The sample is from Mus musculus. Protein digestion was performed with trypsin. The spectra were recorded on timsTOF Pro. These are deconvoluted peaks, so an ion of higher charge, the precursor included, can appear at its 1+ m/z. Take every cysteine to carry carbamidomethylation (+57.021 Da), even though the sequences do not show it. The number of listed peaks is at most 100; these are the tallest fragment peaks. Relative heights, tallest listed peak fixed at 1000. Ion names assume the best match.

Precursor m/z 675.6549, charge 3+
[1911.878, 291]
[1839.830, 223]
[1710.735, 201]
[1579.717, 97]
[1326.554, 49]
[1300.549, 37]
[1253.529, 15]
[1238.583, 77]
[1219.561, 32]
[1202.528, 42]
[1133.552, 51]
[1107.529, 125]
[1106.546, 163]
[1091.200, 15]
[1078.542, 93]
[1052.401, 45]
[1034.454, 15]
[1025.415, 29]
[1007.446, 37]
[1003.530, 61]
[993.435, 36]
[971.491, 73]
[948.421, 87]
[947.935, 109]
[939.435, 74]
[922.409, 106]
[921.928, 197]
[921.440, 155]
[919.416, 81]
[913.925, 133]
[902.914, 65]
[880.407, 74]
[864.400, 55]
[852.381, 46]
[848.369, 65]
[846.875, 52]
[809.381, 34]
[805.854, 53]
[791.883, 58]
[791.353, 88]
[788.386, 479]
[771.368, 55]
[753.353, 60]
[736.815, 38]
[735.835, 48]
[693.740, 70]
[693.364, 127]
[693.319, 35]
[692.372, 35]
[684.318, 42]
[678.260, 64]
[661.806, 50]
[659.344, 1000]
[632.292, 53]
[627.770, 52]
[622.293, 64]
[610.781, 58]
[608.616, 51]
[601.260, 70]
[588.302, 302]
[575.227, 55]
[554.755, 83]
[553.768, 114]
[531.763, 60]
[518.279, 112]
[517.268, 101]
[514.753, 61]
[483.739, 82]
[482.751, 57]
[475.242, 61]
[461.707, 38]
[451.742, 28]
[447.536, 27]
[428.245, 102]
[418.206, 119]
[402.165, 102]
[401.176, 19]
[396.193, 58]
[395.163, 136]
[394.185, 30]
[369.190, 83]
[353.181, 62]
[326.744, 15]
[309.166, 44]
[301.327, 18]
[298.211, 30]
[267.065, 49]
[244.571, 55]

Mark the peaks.
418.206: y3+ | 517.268: y4+ | 588.302: y5+ | 659.344: y6+ | 788.386: y7+ | 919.416: y8+ | 1219.561: y10+ | 735.835: y12++ | 1911.878: y16+ | 298.211: b3+ | 692.372: b6+ | 1106.546: b9+ | 553.768: b9++ | 401.176: y3-NH3+ | 771.368: y7-NH3+ | 1202.528: y10-NH3+ | 601.260: y10-H2O++ | 791.353: y13-NH3++ | 1710.735: y14-NH3+ | 947.935: y16-NH3++ | 610.781: b10-NH3++ | 1078.542: a9+ | 395.163: internal EQH

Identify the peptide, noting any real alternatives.
LALEQHNWNMEAAVQDR - secure

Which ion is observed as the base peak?
The peak at m/z 659.344 comes from y6+, that is, the last 6 residues (AAVQDR), charge 1+.

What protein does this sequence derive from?
FAS-associated factor 2 (Faf2, Q3TDN2), residues 34 to 50.

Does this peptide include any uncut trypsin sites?
No missed cleavages.

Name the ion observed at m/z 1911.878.
The peak at m/z 1911.878 belongs to y16+, i.e. the last 16 residues (ALEQHNWNMEAAVQDR), charge 1+.